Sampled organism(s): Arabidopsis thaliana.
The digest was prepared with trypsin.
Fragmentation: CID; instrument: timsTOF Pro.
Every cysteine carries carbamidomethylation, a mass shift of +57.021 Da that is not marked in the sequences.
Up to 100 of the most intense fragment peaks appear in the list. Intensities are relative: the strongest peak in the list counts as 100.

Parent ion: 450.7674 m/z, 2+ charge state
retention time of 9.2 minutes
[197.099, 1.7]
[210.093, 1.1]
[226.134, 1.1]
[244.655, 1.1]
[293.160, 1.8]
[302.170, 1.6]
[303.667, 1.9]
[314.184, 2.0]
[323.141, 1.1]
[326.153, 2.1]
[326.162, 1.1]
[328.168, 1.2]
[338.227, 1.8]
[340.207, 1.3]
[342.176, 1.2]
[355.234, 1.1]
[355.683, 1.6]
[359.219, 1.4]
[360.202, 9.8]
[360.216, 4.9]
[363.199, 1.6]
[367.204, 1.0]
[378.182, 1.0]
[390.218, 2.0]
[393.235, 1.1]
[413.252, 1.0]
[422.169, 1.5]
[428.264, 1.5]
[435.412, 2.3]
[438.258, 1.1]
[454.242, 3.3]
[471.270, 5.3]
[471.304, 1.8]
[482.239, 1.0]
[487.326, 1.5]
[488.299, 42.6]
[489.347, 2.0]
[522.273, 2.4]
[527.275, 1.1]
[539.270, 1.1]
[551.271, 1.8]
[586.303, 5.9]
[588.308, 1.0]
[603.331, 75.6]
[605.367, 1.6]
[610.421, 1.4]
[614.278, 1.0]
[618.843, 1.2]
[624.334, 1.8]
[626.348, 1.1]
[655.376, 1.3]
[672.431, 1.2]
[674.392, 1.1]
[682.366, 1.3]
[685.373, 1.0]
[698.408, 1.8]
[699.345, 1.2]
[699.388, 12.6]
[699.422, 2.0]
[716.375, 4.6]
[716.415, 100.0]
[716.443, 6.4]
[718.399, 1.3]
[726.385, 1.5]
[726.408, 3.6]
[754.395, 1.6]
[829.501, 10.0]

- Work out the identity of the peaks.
    716.42 y6
  603.33 y5
  488.30 y4
  699.39 y6-NH3
  829.50 y7
  360.20 y3
  586.30 y5-NH3
  471.27 y4-NH3
  726.41 b7
  314.18 internal KNA
  293.16 y5-H2O++
  698.41 y6-H2O
  302.17 y5++
  655.38 b6
  244.66 y4++
  413.25 b4

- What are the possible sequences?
  AIIDKNAR
Confidence: high

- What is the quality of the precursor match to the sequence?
  We calculate m/z 450.7667, so the error is +1.5 ppm.